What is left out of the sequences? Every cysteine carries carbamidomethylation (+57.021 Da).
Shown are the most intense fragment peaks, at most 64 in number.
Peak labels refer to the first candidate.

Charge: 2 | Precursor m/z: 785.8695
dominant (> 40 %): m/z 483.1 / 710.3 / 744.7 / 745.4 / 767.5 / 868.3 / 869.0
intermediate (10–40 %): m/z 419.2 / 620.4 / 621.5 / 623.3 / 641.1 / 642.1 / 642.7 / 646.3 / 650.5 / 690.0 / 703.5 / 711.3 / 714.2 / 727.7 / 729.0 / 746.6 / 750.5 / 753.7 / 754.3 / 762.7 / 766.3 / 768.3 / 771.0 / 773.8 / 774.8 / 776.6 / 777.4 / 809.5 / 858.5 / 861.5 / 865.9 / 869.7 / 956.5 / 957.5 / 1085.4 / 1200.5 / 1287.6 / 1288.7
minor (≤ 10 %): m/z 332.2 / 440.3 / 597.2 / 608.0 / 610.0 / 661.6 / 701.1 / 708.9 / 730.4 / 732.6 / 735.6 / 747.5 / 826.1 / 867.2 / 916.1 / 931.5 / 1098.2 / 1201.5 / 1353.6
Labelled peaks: 710.3 is y6, 809.5 is y7, 1085.4 is y9, 1200.5 is y10, 956.5 is y8, 1287.6 is y11, 623.3 is y5, 957.5 is y8 13C, 1288.7 is y11 13C, 861.5 is b8, 711.3 is y6 13C, 701.1 is y12++, 597.2 is b6-H2O, 1353.6 is b12, 1201.5 is y10 13C, 931.5 is b9-NH3
Candidate peptides:
1) IGLSDEFVSEM[Oxidation]EAK, 99%
Modifications: oxidation on M11
Monoisotopic mass: 1569.7232 Da
Error: +0.8 ppm
Bond coverage: 9 of 13
Source protein: Glucose-6-phosphate isomerase (KP509_23G047400, A0A8T2S1V8)
Taxon: Ceratopteris richardii
Measured neutral mass: 1569.724 Da
Order not fixed by the main ion series: I1-G2, E10-E12, A13-K14

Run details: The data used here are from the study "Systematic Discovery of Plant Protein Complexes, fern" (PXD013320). The biological material was derived from Ceratopteris richardii. Sample conditions: run type: fraction series; material: frond extract; extract: native extract, size exclusion chromatography. Proteins were subjected to digestion with trypsin. Instrument of acquisition: Orbitrap Fusion. Fragments were measured at unit resolution, so match them within 0.5 m/z.